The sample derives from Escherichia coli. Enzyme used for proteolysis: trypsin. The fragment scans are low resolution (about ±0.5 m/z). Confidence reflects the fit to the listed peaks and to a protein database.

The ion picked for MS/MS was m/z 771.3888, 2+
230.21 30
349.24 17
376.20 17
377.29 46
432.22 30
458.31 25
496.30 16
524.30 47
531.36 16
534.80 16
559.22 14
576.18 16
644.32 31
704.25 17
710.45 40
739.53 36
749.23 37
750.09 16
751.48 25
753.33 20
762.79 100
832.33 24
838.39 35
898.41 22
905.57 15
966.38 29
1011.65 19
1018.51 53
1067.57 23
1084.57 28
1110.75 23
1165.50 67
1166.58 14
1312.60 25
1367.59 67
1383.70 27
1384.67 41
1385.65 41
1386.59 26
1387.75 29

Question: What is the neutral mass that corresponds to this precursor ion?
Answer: Computed: 1540.763 Da. Method: (m/z − 1.00728) × 2.

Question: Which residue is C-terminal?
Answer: It is arginine (R).

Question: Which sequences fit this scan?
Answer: (tmt)-FFWQQTGQDR (confident, 99%)

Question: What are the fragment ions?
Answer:
mz,ion
576.18,y5
704.25,y6
832.33,y7
1018.51,y8
1165.50,y9
377.29,b1
524.30,b2
710.45,b3
838.39,b4
966.38,b5
1067.57,b6
1367.59,b9
559.22,y5-NH3
349.24,a1
496.30,a2
762.79,prec-H2O^2+
1166.58,y9 isotope

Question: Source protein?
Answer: Outer-membrane lipoprotein LolB (lolB, P61321), residues 71 to 80.

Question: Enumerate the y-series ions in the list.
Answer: y5, y6, y7, y8 and y9.

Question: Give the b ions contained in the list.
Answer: b1, b2, b3, b4, b5, b6 and b9.